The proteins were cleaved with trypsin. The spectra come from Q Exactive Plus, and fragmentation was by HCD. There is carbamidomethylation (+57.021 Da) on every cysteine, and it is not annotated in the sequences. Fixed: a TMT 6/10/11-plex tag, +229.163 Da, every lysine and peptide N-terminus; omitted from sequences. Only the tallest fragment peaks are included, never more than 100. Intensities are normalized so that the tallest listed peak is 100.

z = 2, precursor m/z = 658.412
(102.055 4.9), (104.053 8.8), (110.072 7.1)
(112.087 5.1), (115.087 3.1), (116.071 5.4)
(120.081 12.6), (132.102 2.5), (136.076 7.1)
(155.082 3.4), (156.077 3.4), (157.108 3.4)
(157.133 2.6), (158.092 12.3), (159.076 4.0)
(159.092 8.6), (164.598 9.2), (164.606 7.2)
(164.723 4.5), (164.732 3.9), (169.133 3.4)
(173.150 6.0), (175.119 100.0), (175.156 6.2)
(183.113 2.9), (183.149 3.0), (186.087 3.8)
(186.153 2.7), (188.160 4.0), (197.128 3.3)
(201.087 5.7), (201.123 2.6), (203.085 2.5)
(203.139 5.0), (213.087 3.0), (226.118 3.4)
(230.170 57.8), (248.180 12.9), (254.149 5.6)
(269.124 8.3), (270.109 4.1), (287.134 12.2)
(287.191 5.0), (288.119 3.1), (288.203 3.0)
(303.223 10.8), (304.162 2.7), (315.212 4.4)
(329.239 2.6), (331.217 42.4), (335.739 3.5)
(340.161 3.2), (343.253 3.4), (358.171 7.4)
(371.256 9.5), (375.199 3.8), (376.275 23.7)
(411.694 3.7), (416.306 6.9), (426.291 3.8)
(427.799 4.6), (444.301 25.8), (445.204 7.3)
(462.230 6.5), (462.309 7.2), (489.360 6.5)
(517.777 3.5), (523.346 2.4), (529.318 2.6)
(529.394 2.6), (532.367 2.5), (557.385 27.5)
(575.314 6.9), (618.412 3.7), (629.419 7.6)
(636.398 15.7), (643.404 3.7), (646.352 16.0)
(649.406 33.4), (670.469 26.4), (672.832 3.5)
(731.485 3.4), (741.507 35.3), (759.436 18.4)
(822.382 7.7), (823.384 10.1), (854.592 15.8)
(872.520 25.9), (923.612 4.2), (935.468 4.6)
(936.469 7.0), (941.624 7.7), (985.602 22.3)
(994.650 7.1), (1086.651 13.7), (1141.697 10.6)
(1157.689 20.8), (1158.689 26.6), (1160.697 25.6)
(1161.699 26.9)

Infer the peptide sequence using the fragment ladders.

Since the precursor at m/z 658.412 has charge 2+, its neutral mass is 1314.809 Da.

With water plus a proton (19.018) as the starting point, the y ladder from the C-terminus reads:
y1 175.119: +156.101 = R
y2 304.162: +129.043 = E
y3 375.199: +71.037 = A
y4 462.230: +87.031 = S
y5 575.314: +113.084 = L/I
y6 646.352: +71.038 = A
y7 759.436: +113.084 = L/I
y8 872.520: +113.084 = L/I
y9 985.602: +113.082 = L/I
Delta (MH+ - last y): 330.21 = T with the terminal +229.16

We read the b series from the N-terminus, starting from a proton (1.007):
b1 331.217: +330.210 = T with the terminal +229.16
b2 444.301: +113.084 = L/I
b3 557.385: +113.084 = L/I
b4 670.469: +113.084 = L/I
b5 741.507: +71.038 = A
b6 854.592: +113.085 = L/I
b7 941.624: +87.032 = S
b9 1141.697: +200.073 = a mass that would fit A + E
Whole peptide (MH+, less water) minus the last b ion: 156.11 = R

The matching sequence is TILLALSAER, which has a calculated mass of 1314.807 Da. These steps cannot tell L from I.

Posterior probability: 0.99
Annotation: 175.119 is y1; 304.162 is y2; 375.199 is y3; 462.230 is y4; 575.314 is y5; 646.352 is y6; 759.436 is y7; 872.520 is y8; 985.602 is y9; 331.217 is b1; 444.301 is b2; 557.385 is b3; 670.469 is b4; 741.507 is b5; 854.592 is b6; 941.624 is b7; 1141.697 is b9; 157.108 is y1-H2O; 158.092 is y1-NH3; 287.134 is y2-NH3; 358.171 is y3-NH3; 445.204 is y4-NH3; 426.291 is b2-H2O; 923.612 is b7-H2O; 994.650 is b8-H2O; 303.223 is a1; 416.306 is a2; 529.394 is a3; 649.406 is prec-H2O²⁺; 159.076 is SA internal; 183.113 is LS-H2O internal; 201.087 is AE internal; 201.123 is LS internal; 270.109 is SAE-H2O internal; 288.119 is SAE internal; 102.055 is Imm-E; 112.087 is Imm-R-NH3; 230.170 is tag ion